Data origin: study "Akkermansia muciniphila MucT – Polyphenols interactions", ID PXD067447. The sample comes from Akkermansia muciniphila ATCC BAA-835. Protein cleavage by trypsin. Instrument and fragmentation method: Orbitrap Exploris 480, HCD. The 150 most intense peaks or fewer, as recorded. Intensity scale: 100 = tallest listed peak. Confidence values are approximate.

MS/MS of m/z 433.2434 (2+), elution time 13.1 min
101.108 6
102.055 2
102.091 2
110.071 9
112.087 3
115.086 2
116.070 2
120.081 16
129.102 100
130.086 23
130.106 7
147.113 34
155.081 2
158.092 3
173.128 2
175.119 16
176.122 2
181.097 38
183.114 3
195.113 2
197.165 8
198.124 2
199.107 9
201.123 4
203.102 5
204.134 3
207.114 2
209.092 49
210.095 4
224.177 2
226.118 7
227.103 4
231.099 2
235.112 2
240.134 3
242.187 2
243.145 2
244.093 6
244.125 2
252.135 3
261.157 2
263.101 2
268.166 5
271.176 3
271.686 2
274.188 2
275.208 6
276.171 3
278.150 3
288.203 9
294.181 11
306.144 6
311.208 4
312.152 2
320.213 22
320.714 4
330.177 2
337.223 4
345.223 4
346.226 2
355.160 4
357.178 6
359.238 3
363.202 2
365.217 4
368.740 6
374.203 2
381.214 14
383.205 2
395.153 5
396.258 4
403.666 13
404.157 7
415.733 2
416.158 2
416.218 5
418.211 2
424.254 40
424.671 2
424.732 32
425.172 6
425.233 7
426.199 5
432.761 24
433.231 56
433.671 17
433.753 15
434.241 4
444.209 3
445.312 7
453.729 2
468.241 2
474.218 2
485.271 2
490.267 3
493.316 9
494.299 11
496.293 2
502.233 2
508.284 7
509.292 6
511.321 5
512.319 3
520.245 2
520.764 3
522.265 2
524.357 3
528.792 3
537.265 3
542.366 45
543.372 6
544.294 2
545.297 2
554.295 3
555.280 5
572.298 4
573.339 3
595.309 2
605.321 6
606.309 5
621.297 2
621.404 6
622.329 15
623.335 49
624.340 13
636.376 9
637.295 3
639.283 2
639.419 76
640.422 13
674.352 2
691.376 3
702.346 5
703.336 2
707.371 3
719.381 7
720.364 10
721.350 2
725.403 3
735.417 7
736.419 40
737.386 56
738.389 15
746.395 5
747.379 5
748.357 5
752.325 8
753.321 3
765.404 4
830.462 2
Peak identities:
147.11	y1 +K
294.18	y2 +F
381.21	y3 +S
494.30	y4 +L
623.34	y5 +E
737.39	y6 +N
243.15	b2 +KN
485.27	b4 +EL
572.30	b5 +S
719.38	b6 +F
129.10	y1-H2O
130.09	y1-NH3
276.17	y2-H2O
363.20	y3-H2O
605.32	y5-H2O
606.31	y5-NH3
720.36	y6-NH3
226.12	b2-NH3
355.16	b3-NH3
468.24	b4-NH3
554.30	b5-H2O
555.28	b5-NH3
702.35	b6-NH3
101.11	a1
691.38	a6
424.73	prec-NH3++
357.18	int NEL
444.21	int NELS
102.06	imm. E
120.08	imm. F
130.11	y1-H2O iso1
425.23	prec-NH3++ iso1
624.34	y5 iso1
738.39	y6 iso1
Candidates:
1. KNELSFK (99%)
Modifications: none | Chemical formula: C39H64N10O12 | Calculated mass: 864.4705 Da | Precursor error: +2.0 ppm | Explained intensity: 36% | Bond coverage: 6 of 6 | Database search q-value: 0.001 | From protein: DUF1573 domain-containing protein (Amuc_0191, B2UM86) | Protein positions: 21-27 | Species: Akkermansia muciniphila | Order taken from the database: none